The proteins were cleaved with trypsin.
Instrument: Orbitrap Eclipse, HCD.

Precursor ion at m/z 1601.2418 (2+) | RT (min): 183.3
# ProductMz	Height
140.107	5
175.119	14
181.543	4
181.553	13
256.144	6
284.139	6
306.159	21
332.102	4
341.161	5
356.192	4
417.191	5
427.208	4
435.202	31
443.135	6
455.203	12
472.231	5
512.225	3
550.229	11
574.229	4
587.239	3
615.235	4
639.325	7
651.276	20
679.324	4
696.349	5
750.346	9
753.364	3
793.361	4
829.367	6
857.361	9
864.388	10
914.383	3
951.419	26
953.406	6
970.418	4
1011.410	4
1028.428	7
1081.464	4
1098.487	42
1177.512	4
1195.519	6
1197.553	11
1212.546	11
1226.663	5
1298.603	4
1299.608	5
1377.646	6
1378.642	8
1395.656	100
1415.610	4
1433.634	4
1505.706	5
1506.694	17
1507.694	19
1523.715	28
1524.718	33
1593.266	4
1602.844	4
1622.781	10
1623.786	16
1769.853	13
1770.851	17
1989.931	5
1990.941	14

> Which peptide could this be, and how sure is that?
LEC[Carbamidomethyl]GGGPWGNK[Propionyl]GYFVQPTVFSNVTDEMR (fairly confident, 90%)

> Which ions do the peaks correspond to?
175.119 (y1+), 256.144 (internal PW-CO), 284.139 (internal PW), 306.159 (y2+), 332.102 (internal C[Carbamidomethyl]GGG), 341.161 (internal GPW), 356.192 (internal GNK[Propionyl]), 417.191 (y3-H2O+), 435.202 (y3+), 455.203 (internal PWGN), 550.229 (y4+), 574.229 (b6+), 639.325 (internal PWGNK[Propionyl]), 651.276 (y5+), 696.349 (internal PWGNK[Propionyl]G), 750.346 (y6+), 829.367 (a8+), 857.361 (b8+), 864.388 (y7+), 914.383 (b9+), 951.419 (y8+), 1028.428 (b10+), 1081.464 (y9-NH3+), 1098.487 (y9+), 1195.519 (b11-NH3+), 1197.553 (y10+), 1212.546 (b11+), 1298.603 (y11+), 1299.608 (y11+ isotope), 1377.646 (y12-H2O+), 1378.642 (y12-NH3+), 1395.656 (y12+), 1415.610 (b13-NH3+), 1505.706 (y13-H2O+), 1506.694 (y13-NH3+), 1507.694 (y13-NH3+ isotope), 1523.715 (y13+), 1524.718 (y13+ isotope), 1622.781 (y14+), 1623.786 (y14+ isotope), 1769.853 (y15+), 1770.851 (y15+ isotope), 1989.931 (y17+)

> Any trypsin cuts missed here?
No site was missed.

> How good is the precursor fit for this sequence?
The calculated value is m/z 1601.2421, and the resulting error is -0.2 ppm.

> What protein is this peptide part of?
Aldehyde dehydrogenase 1A1 (ALDH1A1, P00352, Homo sapiens), residues 368 to 395.

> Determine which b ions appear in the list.
b6, b8, b9, b10 and b11.